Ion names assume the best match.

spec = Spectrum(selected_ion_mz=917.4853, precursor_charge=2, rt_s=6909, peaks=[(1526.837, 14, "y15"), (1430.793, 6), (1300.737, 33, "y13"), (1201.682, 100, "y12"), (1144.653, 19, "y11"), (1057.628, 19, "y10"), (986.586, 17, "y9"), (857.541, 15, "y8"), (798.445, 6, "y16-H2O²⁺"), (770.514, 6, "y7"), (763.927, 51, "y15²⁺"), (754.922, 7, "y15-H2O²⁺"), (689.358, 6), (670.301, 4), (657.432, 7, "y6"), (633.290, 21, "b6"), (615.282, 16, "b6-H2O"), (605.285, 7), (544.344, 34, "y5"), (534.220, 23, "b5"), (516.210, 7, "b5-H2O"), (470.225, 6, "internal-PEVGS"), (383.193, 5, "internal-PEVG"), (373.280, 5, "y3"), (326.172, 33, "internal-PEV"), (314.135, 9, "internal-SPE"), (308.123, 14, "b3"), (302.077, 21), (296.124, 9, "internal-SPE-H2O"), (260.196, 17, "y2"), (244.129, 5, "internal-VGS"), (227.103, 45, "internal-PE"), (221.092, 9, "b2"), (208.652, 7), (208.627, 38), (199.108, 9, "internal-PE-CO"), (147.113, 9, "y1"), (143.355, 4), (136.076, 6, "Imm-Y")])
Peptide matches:
1. YGSPEVGSAESLLGNILK - 99%
Modified residues: none
Elemental formula: C81H132N20O28
Monoisotopic mass: 1832.9520 Da
Intensity explained: 86%
Bonds covered: 14 of 17
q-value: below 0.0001
Source protein: Aldo/keto reductase (BSQ49_00980, A0A3Q8CL37)
Protein positions: 65-82
Organism: Liquorilactobacillus hordei
Measured neutral mass: 1832.956 Da

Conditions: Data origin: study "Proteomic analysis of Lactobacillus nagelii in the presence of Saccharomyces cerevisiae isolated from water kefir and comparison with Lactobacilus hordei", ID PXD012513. Conditions of this sample: organism: Liquorilactobacillus hordei; strain: TMW 1.1822; material: whole culture cells; treatment: none (single culture); time: 10 hour; medium: water kefir medium. Enzymatic digestion was performed using trypsin. Instrument: Q Exactive HF; fragmentation: HCD.